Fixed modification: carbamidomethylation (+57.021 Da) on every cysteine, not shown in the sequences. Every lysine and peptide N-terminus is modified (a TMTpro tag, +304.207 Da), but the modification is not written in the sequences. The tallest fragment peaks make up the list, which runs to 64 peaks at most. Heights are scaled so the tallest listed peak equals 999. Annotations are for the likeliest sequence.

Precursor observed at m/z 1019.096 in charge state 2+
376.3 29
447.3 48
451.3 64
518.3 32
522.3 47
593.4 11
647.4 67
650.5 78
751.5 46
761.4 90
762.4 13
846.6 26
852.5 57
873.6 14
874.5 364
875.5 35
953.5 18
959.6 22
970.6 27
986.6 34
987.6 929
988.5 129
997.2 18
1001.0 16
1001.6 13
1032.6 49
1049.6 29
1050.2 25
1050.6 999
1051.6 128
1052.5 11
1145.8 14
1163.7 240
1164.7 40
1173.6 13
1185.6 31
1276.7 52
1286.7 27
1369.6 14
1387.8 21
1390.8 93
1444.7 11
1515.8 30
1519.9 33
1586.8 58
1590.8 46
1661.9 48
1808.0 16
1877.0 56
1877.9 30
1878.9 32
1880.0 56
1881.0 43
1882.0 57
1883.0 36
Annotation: 376.3 -> b1 | 447.3 -> b2 | 451.3 -> y1 | 518.3 -> b3 | 522.3 -> y2 | 593.4 -> y3 | 647.4 -> b4 | 650.5 -> y4 | 751.5 -> y5 | 761.4 -> b5 | 762.4 -> b5 iso1 | 846.6 -> a6 | 852.5 -> y6 | 874.5 -> b6 | 875.5 -> b6 iso1 | 953.5 -> y7 | 959.6 -> a7 | 970.6 -> b7-NH3 | 987.6 -> b7 | 988.5 -> b7 iso1 | 1032.6 -> y8-H2O | 1050.6 -> y8 | 1051.6 -> y8 iso1 | 1163.7 -> y9 | 1164.7 -> y9 iso1 | 1185.6 -> b9 | 1276.7 -> y10 | 1286.7 -> b10 | 1387.8 -> b11 | 1390.8 -> y11 | 1444.7 -> b12 | 1515.8 -> b13 | 1519.9 -> y12 | 1586.8 -> b14 | 1590.8 -> y13 | 1661.9 -> y14
Top candidate: AAAENIIPTTTGAAK (99%)
Mods: only the fixed ones
Backbone bonds with an ion: 14 of 14
Organism: Streptomyces formicae
Precursor neutral mass: 2036.177 Da

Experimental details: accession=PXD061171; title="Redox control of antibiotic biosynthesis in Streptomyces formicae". Origin (species): Streptomyces formicae. Conditions of this sample: material: whole-cell biomass; medium: SFM agar; time: 5 days growth. The protease here was trypsin. Instrument used: Orbitrap Eclipse. Fragmentation used: CID. Fragment masses are of low resolution, good to about 0.5 m/z.